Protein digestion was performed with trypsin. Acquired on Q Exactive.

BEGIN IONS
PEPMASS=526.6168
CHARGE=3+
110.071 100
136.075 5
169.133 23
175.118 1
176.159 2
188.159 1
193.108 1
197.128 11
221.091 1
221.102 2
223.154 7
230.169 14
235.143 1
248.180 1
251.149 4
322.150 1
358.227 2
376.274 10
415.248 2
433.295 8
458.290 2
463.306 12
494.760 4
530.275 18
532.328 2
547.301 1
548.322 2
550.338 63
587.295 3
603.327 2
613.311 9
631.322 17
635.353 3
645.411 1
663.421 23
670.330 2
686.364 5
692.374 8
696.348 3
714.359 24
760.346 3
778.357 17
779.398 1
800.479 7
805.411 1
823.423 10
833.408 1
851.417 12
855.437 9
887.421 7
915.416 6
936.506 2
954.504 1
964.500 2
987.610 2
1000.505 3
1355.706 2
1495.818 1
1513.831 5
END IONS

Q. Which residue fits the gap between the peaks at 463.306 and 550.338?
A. Observed difference: 87.032. Matching residue: serine (S). Residue mass: 87.032.

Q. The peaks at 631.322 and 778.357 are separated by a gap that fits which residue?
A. They sit 147.035 apart, and that matches methionine (M) with oxidation (residue mass 147.035).

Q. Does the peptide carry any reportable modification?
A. Yes. Reportable: a TMT 6/10/11-plex tag on the N-terminus, oxidation on M6 and a TMT 6/10/11-plex tag on K11.

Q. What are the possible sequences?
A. [TMT6plex]-GAGDTM[Oxidation]HISSK[TMT6plex]
Conf.: firm, 99%
Alternatives: -

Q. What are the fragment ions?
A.
110.071 → imm H
223.154 → y2-H2O++
230.169 → cleaved tag
251.149 → int HI
358.227 → b2
376.274 → y1
415.248 → b3
463.306 → y2
530.275 → b4
532.328 → y3-H2O
550.338 → y3
603.327 → a5
613.311 → b5-H2O
631.322 → b5
645.411 → y4-H2O
663.421 → y4
714.359 → b6-CH4SO
760.346 → b6-H2O
778.357 → b6
800.479 → y5
851.417 → b7-CH4SO
887.421 → a7
915.416 → b7
964.500 → b8-CH4SO

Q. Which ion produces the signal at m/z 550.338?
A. m/z 550.338 is assigned as y3, that is, the last 3 residues (SSK), charge 1+.

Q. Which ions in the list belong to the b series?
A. b2, b3, b4, b5, b6 and b7.

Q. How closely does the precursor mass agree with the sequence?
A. That is an error of +0.1 ppm, since the calculated m/z is 526.6168.

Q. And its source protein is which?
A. Catenin alpha (NEMVEDRAFT_v1g82641, A7RIF5), residues 84 to 94.